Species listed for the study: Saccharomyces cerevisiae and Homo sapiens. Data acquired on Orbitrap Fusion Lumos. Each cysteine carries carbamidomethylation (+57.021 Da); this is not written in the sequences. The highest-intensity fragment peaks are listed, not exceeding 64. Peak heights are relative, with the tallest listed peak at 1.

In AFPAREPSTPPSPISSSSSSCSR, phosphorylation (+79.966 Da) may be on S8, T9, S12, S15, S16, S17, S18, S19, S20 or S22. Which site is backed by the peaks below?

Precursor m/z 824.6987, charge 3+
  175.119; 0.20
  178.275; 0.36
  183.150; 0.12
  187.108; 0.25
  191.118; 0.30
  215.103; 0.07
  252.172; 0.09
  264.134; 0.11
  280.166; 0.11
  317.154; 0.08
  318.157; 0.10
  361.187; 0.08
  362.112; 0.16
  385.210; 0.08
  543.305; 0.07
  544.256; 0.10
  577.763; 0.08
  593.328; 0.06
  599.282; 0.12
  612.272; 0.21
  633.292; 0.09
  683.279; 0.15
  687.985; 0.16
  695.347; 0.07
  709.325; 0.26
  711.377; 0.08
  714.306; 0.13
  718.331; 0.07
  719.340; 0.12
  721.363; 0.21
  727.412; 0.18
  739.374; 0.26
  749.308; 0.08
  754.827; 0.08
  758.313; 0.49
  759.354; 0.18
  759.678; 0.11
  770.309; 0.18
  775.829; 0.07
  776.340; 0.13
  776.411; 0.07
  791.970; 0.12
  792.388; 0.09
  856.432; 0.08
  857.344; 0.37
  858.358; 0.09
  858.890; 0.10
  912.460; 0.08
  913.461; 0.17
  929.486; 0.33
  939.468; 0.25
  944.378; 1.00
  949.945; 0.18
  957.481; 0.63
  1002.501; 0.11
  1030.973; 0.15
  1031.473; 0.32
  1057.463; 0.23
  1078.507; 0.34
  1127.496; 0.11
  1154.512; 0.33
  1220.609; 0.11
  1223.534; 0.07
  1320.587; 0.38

y14++ at 758.313 and b9 at 957.481 will fit S12 but will not fit T9. With the modification on S12 there is a fit to y9 at 944.378, y10 at 1057.463 and y11 at 1154.512; with it on S15 there is not. The observation of y14++ at 758.313, b8 at 856.432 and b9 at 957.481 is consistent with S12 and inconsistent with S8. Assigned site S12: AFPAREPSTPPS[+79.9663]PISSSSSSCSR.

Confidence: almost certain
Labelled peaks:
175.119: y1
683.279: y6
770.309: y7
857.344: y8
944.378: y9
1057.463: y10
1154.512: y11
577.763: y11++
758.313: y14++
1127.496: y21++
543.305: b5
856.432: b8
957.481: b9
1223.534: y12-H3PO4
612.272: y12-H3PO4++
1320.587: y13-H3PO4
709.325: y14-H3PO4++
749.308: y14-H2O++
1078.507: y21-H3PO4++
939.468: b9-H2O
1220.609: b12-H3PO4
191.118: a2
929.486: a9
362.112: internal PPS[+79.9663]
385.210: internal PISS
858.358: y8 iso1